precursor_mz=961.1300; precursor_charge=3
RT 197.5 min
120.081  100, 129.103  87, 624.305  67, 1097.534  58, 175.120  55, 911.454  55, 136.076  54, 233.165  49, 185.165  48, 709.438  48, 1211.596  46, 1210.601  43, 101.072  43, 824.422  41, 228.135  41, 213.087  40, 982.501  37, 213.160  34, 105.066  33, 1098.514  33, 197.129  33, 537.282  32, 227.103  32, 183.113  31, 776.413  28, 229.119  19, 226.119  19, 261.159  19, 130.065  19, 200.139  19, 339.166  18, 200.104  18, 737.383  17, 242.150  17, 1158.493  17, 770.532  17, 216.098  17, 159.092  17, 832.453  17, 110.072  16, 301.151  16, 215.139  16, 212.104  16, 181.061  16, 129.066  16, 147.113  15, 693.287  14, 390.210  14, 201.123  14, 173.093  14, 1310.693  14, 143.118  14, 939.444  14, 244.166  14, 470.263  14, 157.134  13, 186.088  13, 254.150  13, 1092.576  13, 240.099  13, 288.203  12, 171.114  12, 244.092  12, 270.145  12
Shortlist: {"VLSGQDDEEQGLTAQ(deam)VLDASSLSFNTR": 0.50, "VLSGQDDEEQGLTAQVLDASSLSFNTR picked at isotope +1": 0.30, "VLSGQDDEEQ(deam)GLTAQVLDASSLSFNTR": 0.05}
Protein: Vesicle transport protein SFT2A (SFT2D1, Q8WV19)
Location: 7-33
Protein's organism: Homo sapiens
Matched peaks for the first candidate: 101.072 is imm. Q; 120.081 is imm. F; 175.120 is y1; 185.165 is a2; 213.160 is b2; 390.210 is y3; 537.282 is y4; 624.305 is y5; 737.383 is y6; 824.422 is y7; 911.454 is y8; 982.501 is y9; 1097.534 is y10; 1158.493 is b11; 1210.601 is y11; 1211.596 is y11 13C

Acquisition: The sample analysed here came from Homo sapiens. The sample: material: peripheral blood mononuclear cells; treatment: untreated control; extract: cytoplasmic proteins; method: LC-MS/MS, Q Exactive. The protease used was trypsin. The data were collected using HCD fragmentation.